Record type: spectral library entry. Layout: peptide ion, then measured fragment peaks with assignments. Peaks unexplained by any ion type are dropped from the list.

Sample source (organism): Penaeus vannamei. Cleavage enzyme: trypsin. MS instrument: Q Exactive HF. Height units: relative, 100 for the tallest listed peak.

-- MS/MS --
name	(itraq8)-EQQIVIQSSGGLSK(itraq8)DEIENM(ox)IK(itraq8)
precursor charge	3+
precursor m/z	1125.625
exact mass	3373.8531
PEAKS
[434.252, 68] [b1] [451.314, 100] [y1]
[562.312, 35] [b2] [564.401, 16] [y2]
[662.378, 9] [a3] [690.369, 55] [b3]
[775.457, 11] [a4] [803.452, 69] [b4]
[825.474, 11] [y4] [902.521, 81] [b5]
[954.527, 9] [y5] [1015.612, 46] [b6]
[1032.601, 11] [b14^2+] [1090.111, 18] [b15^2+]
[1104.290, 87] [p-CH4SO^3+] [1116.596, 20] [y15^2+]
[1119.611, 11] [p-H2O^3+] [1143.662, 23] [b7]
[1154.630, 12] [b16^2+] [1196.652, 9] [y7]
[1211.175, 9] [b17^2+] [1230.684, 9] [b8]
[1311.692, 9] [y8] [1332.720, 8] [b19^2+]
[1374.745, 11] [b10]
Assignment confidence: almost certain

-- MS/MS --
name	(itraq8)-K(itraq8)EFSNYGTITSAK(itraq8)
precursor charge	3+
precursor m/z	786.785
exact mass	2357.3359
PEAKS
[136.076, 22] [Y immonium] [305.208, 56] [intact tag]
[369.257, 25] [b1^2+] [433.779, 24] [b2^2+]
[451.313, 100] [y1] [505.326, 10] [y2-NH3]
[507.311, 21] [b3^2+] [522.352, 55] [y2]
[542.319, 25] [b4-NH3^2+] [607.851, 62] [b5^2+]
[609.381, 43] [y3] [689.387, 34] [b6^2+]
[710.436, 69] [y4] [717.892, 62] [b7^2+]
[737.514, 18] [b1] [759.412, 52] [b8-H2O^2+]
[768.424, 45] [b8^2+] [781.110, 14] [p-NH3^3+]
[815.948, 12] [b9-H2O^2+] [816.460, 12] [b9-NH3^2+]
[823.513, 21] [y5] [866.967, 13] [b10-NH3^2+]
[924.576, 10] [y6] [981.573, 10] [y7]
[1214.676, 12] [b5]
Assignment confidence: almost certain

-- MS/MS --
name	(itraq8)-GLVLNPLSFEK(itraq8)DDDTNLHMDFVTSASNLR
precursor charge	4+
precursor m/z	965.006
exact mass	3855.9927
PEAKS
[110.071, 100] [H immonium] [112.087, 9] [R-NH3 immonium]
[175.119, 55] [y1] [228.134, 12] [internal LN]
[269.106, 8] [internal HM] [362.232, 23] [b1]
[384.133, 7] [internal HMD] [447.320, 11] [a2]
[475.316, 44] [b2] [489.277, 7] [y4]
[546.388, 7] [a3] [560.314, 8] [y5]
[574.384, 51] [b3] [647.345, 19] [y6]
[687.469, 30] [b4] [689.335, 17] [y12^2+]
[748.397, 51] [y7] [801.512, 70] [b5]
[847.464, 27] [y8] [904.048, 6] [b11^2+]
[955.162, 12] [b20^3+] [955.497, 25] [b20^3+ iso1]
[994.529, 38] [y9] [1011.643, 6] [b7]
[1076.583, 8] [b14^2+] [1109.557, 49] [y10]
[1377.654, 18] [y12]
Assignment confidence: almost certain